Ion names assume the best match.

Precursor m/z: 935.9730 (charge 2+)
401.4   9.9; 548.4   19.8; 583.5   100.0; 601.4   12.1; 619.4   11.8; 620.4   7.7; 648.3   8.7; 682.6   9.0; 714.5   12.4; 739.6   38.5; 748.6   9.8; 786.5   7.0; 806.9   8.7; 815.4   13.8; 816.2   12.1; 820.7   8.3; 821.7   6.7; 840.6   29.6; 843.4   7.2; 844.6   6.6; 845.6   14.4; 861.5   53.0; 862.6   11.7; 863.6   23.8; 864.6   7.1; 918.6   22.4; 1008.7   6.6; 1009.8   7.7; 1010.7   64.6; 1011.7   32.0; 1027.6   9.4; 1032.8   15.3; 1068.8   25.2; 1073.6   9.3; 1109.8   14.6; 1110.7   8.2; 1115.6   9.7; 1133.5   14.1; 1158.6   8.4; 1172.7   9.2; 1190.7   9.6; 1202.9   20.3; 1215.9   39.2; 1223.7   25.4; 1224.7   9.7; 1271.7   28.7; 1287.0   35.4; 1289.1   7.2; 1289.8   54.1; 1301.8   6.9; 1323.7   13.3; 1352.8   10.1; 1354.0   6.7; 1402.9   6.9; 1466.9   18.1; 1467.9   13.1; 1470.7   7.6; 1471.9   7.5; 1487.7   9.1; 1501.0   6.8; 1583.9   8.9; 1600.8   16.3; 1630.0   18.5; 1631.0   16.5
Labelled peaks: 401.4 y3, 548.4 y4, 619.4 y5, 748.6 y6, 863.6 y7, 1010.7 y8, 1109.8 y9, 1223.7 y10, 1352.8 y11, 1466.9 y12, 1630.0 y13, 648.3 b5, 861.5 b7, 1008.7 b8, 1323.7 b11, 1470.7 b12, 1583.9 b13, 601.4 y5-H2O, 845.6 y7-H2O, 843.4 b7-H2O, 862.6 b7 isotope, 864.6 y7 isotope, 1011.7 y8 isotope, 1110.7 y9 isotope, 1224.7 y10 isotope, 1354.0 y11 isotope, 1467.9 y12 isotope, 1471.9 b12 isotope, 1631.0 y13 isotope
Possible identities:
* (cam)-LAYNENVFDEAFILR 70%
* something else 30%

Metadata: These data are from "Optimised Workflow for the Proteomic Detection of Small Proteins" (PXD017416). Sample: Bacillus subtilis subsp. subtilis str. 168. Conditions of this sample: strain: 168 trp+; material: cells; extract: trypsin digest; method: LTQ Orbitrap Elite, CID. Proteins were subjected to digestion with trypsin. Ions fragmented via CID. Fragments were measured at unit resolution, so match them within 0.5 m/z.